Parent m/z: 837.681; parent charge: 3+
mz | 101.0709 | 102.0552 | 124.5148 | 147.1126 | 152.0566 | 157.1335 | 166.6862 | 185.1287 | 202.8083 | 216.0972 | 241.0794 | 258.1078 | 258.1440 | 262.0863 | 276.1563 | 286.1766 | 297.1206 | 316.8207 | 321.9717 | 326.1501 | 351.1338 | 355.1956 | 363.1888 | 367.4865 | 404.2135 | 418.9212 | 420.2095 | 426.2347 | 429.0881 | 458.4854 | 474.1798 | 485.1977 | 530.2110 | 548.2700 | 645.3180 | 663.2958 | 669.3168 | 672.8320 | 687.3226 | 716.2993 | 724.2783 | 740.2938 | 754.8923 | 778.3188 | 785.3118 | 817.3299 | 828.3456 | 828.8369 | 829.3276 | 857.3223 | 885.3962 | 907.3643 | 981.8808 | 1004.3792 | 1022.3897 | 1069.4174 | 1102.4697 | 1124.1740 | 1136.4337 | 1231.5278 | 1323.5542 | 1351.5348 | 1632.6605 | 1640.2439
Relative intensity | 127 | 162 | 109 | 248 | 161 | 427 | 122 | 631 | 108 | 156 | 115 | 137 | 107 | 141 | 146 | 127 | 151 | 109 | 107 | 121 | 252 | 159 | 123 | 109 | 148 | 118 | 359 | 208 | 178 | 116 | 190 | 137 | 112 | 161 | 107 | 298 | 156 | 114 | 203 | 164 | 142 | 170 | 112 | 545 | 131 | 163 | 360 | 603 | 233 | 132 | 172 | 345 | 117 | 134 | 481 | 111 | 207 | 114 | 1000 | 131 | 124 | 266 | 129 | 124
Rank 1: ALTSADGASEEQSQNDEDN(+0.98)QGSEK
Reliability: 0.95
Monoisotopic mass: 2510.0165 Da | Backbone bonds with an ion: 15 of 23 | Organism: Homo sapiens | Measured neutral mass: 2510.021 Da | Residues the ladder does not order: A1-L2, S4-A8, S9-E11, S13-Q14
Annotation: y1 147.1126, y2 276.1563, y3 363.1888, y4 420.2095, y5 548.2700, y6 663.2958, y7 778.3188, y8 907.3643, y9 1022.3897, y10 1136.4337, y12 1351.5348, y13++ 740.2938, b2 185.1287, b3 286.1766, b8 687.3226, y2-H2O 258.1440, y9-H2O 1004.3792, b4-H2O 355.1956, b5-H2O 426.2347, b8-H2O 669.3168, b10-H2O 885.3962, a2 157.1335, int QS 216.0972, int EQ 258.1078, Q immonium 101.0709, E immonium 102.0552

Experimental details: The sample under study is from Homo sapiens. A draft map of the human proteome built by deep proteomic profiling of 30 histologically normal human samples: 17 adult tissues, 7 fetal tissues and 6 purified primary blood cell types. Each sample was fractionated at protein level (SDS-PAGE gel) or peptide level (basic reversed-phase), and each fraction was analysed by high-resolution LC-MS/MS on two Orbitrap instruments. Enzymatic digestion was performed using trypsin. These are HCD spectra.